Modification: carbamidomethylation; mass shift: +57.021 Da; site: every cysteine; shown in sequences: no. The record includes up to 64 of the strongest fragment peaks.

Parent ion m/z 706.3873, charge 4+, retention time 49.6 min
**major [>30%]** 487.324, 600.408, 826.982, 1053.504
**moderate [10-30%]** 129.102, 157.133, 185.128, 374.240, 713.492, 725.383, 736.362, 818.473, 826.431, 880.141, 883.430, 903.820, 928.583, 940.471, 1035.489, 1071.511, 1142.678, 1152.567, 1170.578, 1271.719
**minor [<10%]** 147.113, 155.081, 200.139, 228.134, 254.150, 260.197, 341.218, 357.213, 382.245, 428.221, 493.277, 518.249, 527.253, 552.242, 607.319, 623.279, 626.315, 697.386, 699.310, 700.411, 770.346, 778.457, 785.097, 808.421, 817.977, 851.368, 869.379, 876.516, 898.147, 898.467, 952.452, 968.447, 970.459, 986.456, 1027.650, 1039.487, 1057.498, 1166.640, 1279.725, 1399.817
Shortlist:
* IAGVEHEFSTVPGVKEDVTNIILNLK, probability 0.99
Calculated mass: 2821.5226 Da
Intensity explained: 79%
Source protein: DNA-directed RNA polymerase subunit alpha (rpoA, A0A0H5B2R0)
Measured neutral mass: 2821.520 Da
Peak annotations:
y1-H2O+ 129.102
y1+ 147.113
int(PG) 155.081
a2+ 157.133
b2+ 185.128
int(NI-CO) 200.139
int(NI) 228.134
int(VPG) 254.150
y2+ 260.197
b4+ 341.218
y3-NH3+ 357.213
y3+ 374.240
int(PGVK) 382.245
y4+ 487.324
b10-H2O++ 527.253
y5+ 600.408
b6+ 607.319
int(PGVKED) 626.315
y12++ 700.411
y6+ 713.492
b7+ 736.362
y14++ 778.457
y21+++ 785.097
y15-H2O++ 817.977
y15-NH3++ 818.473
y15++ 826.982
y16++ 876.516
y24+++ 880.141
b8+ 883.430
y25+++ 903.820
y8+ 928.583
b9-H2O+ 952.452
b9+ 970.459
y9+ 1027.650
b10-H2O+ 1053.504
b10+ 1071.511
y10+ 1142.678
b11-H2O+ 1152.567
b11+ 1170.578
y11+ 1271.719
y12+ 1399.817

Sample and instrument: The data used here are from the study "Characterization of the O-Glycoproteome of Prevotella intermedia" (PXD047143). Taxonomy: Prevotella intermedia ATCC 25611 = DSM 20706. Sample conditions: strain: ATCC 25611. For digestion, trypsin was used. Mass spectrometer: Orbitrap Fusion Lumos.